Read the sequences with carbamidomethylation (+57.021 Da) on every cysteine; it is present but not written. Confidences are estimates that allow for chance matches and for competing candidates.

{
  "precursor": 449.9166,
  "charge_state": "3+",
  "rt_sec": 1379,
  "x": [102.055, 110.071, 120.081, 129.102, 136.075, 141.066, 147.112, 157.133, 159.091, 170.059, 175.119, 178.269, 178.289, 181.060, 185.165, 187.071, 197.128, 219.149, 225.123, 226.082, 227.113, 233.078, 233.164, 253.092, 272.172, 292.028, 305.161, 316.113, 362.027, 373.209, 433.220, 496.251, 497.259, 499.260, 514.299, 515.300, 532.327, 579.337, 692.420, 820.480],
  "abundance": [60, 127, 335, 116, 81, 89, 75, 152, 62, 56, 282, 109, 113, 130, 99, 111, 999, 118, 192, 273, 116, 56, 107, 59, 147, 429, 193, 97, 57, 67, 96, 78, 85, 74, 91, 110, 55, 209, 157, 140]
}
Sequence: VGEEIQIGHIPR
Conf.: 0.90
Competing matches: none
Modifications: none
Chemical formula: C59H98N18O18
Theoretical neutral mass: 1346.7306 Da
Share of listed intensity explained: 21%
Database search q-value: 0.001
Source protein: Fibronectin (FN1, P02751)
Position in protein: 2171-2182
Measured neutral mass: 1346.728 Da
Residues whose order the peaks leave open: V1-I5, G8-I10
Assignments: 175.119 y1, 272.172 y2, 579.337 y5, 692.420 y6, 820.480 y7, 129.102 a2, 102.055 Imm-E, 110.071 Imm-H

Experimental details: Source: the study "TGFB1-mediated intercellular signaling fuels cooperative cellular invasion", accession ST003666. Species sampled: Homo sapiens. Recorded for this sample: material: conditioned medium; strain: leader subpopulation. Protease used: trypsin. Note that the data were acquired on Thermo Orbitrap Fusion Lumos Tribrid with HCD fragmentation.